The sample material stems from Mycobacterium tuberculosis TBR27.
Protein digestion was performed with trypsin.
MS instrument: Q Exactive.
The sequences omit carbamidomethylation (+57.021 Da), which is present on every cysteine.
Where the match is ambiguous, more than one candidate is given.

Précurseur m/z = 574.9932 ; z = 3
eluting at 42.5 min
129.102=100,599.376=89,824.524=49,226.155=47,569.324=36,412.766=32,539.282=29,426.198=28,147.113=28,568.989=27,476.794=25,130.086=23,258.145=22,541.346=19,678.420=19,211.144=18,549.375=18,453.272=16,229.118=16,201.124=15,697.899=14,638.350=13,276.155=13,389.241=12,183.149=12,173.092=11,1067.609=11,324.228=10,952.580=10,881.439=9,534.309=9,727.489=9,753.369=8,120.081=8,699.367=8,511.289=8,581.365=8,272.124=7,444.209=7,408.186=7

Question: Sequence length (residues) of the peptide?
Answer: The peptide is 16 residues long.

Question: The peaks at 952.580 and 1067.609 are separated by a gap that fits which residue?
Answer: Gap: 115.029 | Match: aspartate (D) | Residue mass: 115.027

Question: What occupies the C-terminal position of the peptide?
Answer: Lysine, written K.

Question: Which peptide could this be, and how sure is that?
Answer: EAKDLVDGAPKPLLEK
Chance of being right: 99%

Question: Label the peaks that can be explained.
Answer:
129.10	y1-H2O
130.09	y1-NH3
147.11	y1
173.09	a2
183.15	internal PL-CO
201.12	internal DL-CO
211.14	internal PL
226.16	internal PK
229.12	internal DL
258.15	y2-H2O
272.12	internal VDG
276.16	y2
324.23	internal PLL
389.24	y3
412.77	y7(2+)
426.20	b4-H2O
444.21	b4
453.27	internal PLLE
476.79	y9(2+)
534.31	y10(2+)
539.28	b5-H2O
549.38	internal PKPLL
568.99	prec-H2O(3+)
569.32	prec-H2O(3+) M+1
581.37	y5-H2O
599.38	y5
638.35	b6-H2O
678.42	internal PKPLLE
697.90	y13(2+)
824.52	y7
881.44	b9-H2O
952.58	y9
1067.61	y10

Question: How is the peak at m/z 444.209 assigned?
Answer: Ion: b4. m/z: 444.209. Corresponds to the first 4 residues (EAKD), charge 1+.

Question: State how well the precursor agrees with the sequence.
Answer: Calculated m/z: 574.9927; error: +0.8 ppm.

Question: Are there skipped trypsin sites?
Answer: 1 skipped, after K3.